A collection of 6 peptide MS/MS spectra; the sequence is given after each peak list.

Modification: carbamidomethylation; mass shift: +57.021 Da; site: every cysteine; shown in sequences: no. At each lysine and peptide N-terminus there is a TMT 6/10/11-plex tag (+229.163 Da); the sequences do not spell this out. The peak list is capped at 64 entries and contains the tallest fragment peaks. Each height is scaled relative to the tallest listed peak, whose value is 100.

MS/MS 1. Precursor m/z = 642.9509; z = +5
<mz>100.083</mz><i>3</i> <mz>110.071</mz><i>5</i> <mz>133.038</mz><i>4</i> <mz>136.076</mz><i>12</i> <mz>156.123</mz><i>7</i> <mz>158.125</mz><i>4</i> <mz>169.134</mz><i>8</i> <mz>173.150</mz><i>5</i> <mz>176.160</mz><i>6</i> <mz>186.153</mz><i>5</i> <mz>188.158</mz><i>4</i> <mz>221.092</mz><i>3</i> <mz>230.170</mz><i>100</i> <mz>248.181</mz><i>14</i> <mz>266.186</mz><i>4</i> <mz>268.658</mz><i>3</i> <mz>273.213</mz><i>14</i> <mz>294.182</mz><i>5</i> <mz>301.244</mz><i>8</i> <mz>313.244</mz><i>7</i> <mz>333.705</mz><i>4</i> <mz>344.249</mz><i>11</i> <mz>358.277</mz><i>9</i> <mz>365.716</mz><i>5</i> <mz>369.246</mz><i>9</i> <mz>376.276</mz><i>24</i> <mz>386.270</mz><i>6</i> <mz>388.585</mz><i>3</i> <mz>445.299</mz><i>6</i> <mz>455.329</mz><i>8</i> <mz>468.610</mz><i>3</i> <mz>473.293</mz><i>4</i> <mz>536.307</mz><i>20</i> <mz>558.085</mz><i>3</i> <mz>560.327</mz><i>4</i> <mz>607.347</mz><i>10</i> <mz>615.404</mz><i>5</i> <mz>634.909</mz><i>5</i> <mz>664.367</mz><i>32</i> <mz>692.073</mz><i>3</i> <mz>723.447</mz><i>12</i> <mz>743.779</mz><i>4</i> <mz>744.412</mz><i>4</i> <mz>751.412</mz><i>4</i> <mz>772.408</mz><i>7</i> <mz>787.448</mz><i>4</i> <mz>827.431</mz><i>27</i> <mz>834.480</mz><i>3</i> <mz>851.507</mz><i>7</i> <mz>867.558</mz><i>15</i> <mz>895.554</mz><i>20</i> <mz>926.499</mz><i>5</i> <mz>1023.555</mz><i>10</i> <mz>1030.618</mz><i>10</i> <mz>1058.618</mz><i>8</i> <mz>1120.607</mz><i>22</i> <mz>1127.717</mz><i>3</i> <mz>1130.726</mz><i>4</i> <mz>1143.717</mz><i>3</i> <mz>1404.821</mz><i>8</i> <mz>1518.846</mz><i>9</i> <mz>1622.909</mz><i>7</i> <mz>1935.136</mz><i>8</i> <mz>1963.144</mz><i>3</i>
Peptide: RPM[Oxidation]GQM[Oxidation]KPDDSKPPVYGACK - 0.90
Explained intensity: 50% | From protein: Fumarylacetoacetase (FAH, P16930)
Labelled peaks: immonium Y = 136.076 | intact tag = 230.170 | y2(2+) = 268.658 | internal-PPV = 294.182 | a1 = 358.277 | y1 = 376.276 | b1 = 386.270 | a2 = 455.329 | y2 = 536.307 | internal-DSK = 560.327 | y3 = 607.347 | y4 = 664.367 | internal-PDDSK = 772.408 | y5 = 827.431 | y6 = 926.499 | y7 = 1023.555 | y8 = 1120.607

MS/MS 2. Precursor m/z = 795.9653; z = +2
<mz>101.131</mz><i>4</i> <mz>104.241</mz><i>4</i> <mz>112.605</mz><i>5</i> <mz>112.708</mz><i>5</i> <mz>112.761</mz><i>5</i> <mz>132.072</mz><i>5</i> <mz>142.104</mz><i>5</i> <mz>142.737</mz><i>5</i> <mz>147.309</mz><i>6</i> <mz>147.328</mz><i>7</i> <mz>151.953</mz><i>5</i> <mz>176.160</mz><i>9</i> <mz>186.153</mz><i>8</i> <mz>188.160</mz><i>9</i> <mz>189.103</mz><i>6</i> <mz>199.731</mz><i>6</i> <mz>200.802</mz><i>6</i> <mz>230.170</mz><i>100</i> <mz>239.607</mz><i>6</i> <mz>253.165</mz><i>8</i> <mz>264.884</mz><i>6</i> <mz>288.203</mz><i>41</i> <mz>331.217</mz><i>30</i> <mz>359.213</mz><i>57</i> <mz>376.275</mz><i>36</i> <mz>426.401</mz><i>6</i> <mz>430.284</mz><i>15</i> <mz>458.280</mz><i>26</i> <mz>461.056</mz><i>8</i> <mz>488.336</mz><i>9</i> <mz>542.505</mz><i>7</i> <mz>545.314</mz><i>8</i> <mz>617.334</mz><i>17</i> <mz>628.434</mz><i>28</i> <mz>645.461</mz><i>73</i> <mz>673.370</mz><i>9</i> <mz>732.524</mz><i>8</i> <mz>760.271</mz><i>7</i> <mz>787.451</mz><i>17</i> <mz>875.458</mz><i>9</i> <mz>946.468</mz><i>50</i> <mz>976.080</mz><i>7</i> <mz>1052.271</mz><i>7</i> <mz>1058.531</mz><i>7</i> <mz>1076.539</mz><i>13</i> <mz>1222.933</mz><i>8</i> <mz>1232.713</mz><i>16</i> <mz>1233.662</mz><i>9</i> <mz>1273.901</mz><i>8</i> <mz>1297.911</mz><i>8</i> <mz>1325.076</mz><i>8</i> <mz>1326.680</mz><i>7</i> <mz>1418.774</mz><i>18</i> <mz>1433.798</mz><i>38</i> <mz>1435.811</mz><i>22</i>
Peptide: EVSQTGDLRK - 0.99
Explained intensity: 54% | From protein: Alpha-aminoadipic semialdehyde synthase, mitochondrial (AASS, Q9UDR5)
Labelled peaks: intact tag = 230.170 | a1 = 331.217 | b1 = 359.213 | y1 = 376.275 | a2 = 430.284 | b2 = 458.280 | b3 = 545.314 | y3-17 = 628.434 | y3 = 645.461 | b4 = 673.370 | precursor-17(2+) = 787.451 | b7 = 946.468 | y9 = 1232.713

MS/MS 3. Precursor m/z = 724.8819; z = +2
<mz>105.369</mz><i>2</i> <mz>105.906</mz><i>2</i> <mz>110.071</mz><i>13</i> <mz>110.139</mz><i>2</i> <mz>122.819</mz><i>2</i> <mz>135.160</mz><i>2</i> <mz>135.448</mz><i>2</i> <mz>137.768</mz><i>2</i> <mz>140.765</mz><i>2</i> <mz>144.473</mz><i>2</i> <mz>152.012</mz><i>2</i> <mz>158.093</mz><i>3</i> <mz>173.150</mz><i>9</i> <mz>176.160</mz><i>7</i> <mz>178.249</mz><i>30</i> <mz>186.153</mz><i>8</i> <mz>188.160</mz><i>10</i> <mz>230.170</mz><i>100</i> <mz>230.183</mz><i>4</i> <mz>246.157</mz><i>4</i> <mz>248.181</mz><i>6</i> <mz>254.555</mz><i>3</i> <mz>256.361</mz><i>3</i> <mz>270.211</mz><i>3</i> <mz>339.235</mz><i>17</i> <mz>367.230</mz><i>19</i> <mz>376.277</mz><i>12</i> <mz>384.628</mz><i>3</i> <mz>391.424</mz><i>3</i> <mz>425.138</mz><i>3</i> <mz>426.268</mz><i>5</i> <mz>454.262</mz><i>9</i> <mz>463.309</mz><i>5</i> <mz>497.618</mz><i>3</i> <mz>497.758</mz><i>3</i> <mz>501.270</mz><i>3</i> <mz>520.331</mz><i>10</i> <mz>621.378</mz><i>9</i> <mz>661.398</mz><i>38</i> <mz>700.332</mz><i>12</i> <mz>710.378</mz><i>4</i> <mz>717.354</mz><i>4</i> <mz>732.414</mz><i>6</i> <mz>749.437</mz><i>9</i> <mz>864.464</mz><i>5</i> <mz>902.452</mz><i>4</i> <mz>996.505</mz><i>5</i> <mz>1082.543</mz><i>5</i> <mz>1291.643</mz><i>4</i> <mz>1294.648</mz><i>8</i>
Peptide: HSMDQTGSK - 0.99
Explained intensity: 54% | From protein: Cytoskeleton-associated protein 5 (CKAP5, Q14008)
Labelled peaks: immonium H = 110.071 | intact tag = 230.170 | a1 = 339.235 | b1 = 367.230 | y1 = 376.277 | a2 = 426.268 | b2 = 454.262 | y2 = 463.309 | y3 = 520.331 | y4 = 621.378 | b4 = 700.332 | y5-17 = 732.414 | y5 = 749.437 | y6 = 864.464 | y8 = 1082.543

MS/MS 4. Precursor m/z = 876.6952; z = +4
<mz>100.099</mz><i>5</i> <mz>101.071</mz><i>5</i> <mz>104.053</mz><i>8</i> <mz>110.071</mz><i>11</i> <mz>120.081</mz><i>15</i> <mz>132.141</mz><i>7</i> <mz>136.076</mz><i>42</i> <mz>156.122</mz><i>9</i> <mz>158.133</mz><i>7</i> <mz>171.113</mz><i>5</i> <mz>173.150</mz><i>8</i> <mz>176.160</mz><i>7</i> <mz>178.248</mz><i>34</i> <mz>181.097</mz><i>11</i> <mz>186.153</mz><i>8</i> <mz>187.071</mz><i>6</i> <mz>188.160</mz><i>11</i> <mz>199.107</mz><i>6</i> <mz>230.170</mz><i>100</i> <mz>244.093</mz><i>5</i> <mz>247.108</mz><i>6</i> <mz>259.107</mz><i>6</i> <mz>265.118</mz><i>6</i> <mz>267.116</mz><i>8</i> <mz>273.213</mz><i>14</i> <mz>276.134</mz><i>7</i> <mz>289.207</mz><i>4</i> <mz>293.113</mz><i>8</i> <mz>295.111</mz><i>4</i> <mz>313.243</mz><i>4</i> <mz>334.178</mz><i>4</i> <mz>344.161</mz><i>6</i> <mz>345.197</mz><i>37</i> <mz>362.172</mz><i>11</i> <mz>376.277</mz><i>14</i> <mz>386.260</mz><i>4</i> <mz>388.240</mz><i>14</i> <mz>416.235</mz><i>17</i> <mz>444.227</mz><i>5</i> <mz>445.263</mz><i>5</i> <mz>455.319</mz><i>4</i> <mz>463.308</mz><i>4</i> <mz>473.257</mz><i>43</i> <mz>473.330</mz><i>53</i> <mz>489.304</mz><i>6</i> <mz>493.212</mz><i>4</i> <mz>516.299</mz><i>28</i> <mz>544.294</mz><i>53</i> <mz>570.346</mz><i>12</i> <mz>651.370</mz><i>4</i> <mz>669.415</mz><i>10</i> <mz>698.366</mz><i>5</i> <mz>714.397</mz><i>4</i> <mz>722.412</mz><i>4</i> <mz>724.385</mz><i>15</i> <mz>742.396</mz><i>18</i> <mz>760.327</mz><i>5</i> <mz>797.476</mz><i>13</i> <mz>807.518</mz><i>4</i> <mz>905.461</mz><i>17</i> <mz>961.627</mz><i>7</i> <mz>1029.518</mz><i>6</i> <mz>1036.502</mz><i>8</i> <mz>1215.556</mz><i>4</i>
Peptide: DAGAPTYMYEFQYRPSFSSDMKPK - 0.90
Explained intensity: 72% | From protein: Liver carboxylesterase 1 (CES1, P23141)
Labelled peaks: immonium Q = 101.071 | immonium M = 104.053 | immonium F = 120.081 | immonium Y = 136.076 | internal-PT-28 = 171.113 | internal-PT-18 = 181.097 | internal-PT = 199.107 | intact tag = 230.170 | internal-TY-18 = 247.108 | internal-TY = 265.118 | internal-YM-28 = 267.116 | internal-FQ = 276.134 | internal-YE = 293.113 | internal-YM = 295.111 | internal-PTY-18 = 344.161 | b1 = 345.197 | internal-PTY = 362.172 | y1 = 376.277 | a2 = 388.240 | b2 = 416.235 | a3 = 445.263 | y2-18 = 455.319 | b3 = 473.257 | y2 = 473.330 | internal-MK = 489.304 | internal-PTYM = 493.212 | a4 = 516.299 | b4 = 544.294 | a6 = 714.397 | b6-18 = 724.385 | b6 = 742.396 | b7 = 905.461 | y4 = 961.627 | b8 = 1036.502

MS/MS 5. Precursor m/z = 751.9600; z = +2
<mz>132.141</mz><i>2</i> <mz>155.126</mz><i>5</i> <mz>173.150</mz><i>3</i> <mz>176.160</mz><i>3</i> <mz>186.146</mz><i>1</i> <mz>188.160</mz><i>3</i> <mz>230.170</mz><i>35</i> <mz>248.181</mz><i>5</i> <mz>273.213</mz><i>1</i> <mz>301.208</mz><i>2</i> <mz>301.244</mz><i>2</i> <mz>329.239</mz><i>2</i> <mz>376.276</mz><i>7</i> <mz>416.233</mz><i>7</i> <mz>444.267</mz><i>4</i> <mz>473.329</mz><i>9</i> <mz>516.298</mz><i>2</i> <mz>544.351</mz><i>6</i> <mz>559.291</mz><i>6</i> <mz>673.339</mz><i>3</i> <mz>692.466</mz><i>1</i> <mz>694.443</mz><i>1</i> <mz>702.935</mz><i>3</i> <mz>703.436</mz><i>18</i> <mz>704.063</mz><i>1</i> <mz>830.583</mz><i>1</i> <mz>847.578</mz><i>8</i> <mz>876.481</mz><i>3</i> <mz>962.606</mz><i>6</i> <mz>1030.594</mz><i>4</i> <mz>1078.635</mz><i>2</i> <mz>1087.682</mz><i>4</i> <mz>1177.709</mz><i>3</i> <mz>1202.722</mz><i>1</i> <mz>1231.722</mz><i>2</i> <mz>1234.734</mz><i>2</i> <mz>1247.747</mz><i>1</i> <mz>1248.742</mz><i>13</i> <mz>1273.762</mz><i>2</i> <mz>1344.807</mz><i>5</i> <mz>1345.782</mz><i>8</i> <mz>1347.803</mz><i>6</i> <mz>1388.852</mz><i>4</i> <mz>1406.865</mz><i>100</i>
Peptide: ADAGEKPK - 0.90
Explained intensity: 26% | From protein: Glutamine--tRNA ligase (QARS1, P47897)
Labelled peaks: intact tag = 230.170 | a1 = 273.213 | b1 = 301.208 | y1 = 376.276 | b2 = 416.233 | y2 = 473.329 | y6(2+) = 544.351 | b5 = 673.339 | y3 = 830.583 | b6 = 1030.594 | y6 = 1087.682 | y7 = 1202.722

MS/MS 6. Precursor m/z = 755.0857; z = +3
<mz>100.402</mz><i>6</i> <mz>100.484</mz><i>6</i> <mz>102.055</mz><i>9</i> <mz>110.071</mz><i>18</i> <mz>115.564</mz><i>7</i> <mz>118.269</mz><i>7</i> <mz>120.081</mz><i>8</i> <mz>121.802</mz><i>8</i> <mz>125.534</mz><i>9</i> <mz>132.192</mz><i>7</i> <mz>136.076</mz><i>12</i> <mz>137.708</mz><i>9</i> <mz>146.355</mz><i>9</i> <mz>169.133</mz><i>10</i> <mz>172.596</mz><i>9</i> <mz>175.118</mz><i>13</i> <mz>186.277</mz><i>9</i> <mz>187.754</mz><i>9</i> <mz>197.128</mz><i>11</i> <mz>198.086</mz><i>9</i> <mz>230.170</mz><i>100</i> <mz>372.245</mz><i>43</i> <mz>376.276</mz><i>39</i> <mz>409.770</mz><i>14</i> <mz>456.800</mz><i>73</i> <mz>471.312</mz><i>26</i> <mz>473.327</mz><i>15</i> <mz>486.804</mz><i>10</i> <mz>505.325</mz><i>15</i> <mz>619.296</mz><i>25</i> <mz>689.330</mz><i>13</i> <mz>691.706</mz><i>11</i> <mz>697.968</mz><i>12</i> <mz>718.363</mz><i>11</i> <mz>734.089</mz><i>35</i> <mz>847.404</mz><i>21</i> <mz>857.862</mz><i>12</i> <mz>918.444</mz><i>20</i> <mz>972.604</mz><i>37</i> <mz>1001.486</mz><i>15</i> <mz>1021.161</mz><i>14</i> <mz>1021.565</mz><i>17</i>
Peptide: MEEVEAM[Oxidation]LLPETLKR - 0.90
Explained intensity: 34% | From protein: Alpha-1-antichymotrypsin (SERPINA3, P01011)
Labelled peaks: immonium E = 102.055 | y1 = 175.118 | intact tag = 230.170 | y6(2+) = 486.804 | b3 = 619.296 | b4 = 718.363 | b5 = 847.404 | b6 = 918.444 | y6 = 972.604 | b7-64 = 1001.486

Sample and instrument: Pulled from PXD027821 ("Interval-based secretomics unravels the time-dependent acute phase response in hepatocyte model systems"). This one is from Homo sapiens. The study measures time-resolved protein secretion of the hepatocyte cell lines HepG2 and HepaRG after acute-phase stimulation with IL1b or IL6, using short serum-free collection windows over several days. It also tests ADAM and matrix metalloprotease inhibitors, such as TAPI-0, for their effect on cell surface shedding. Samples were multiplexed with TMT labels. Digestion of the proteins employed trypsin. Measured on Q Exactive.